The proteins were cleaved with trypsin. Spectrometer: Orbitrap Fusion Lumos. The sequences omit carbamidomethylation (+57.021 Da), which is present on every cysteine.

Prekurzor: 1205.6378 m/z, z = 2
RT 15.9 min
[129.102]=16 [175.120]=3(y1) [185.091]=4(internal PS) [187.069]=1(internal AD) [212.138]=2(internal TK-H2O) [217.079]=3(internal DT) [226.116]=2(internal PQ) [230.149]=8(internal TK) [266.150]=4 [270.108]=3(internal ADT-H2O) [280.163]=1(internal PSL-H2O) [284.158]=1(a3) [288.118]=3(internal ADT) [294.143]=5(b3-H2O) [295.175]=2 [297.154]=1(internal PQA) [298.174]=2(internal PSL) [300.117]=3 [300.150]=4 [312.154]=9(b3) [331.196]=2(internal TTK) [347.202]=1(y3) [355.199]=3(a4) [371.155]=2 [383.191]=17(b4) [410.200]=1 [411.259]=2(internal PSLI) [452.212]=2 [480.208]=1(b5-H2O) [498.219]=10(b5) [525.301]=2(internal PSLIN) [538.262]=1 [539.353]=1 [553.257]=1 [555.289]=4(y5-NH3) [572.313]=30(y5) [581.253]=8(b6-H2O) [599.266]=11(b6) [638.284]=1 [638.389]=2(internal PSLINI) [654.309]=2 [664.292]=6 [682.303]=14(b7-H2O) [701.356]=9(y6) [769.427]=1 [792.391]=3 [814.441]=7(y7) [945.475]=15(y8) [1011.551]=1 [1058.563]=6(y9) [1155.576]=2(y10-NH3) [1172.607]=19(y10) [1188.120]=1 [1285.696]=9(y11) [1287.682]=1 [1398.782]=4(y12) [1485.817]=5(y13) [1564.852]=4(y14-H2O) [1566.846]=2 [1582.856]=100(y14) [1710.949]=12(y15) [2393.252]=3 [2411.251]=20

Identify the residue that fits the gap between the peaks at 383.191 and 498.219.
Subtraction gives 115.028, which matches the residue mass of aspartate (D) (115.027).

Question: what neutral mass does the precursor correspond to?
2409.261 Da, calculated as (m/z − 1.00728) × 2.

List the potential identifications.
[Gln->pyro-Glu]-QSLADTTKPSLINIMIEPQATR
Estimated confidence: confident

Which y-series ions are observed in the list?
y1, y3, y5, y6, y7, y8, y9, y10, y11, y12, y13, y14 and y15.

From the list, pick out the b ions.
b3, b4, b5 and b6.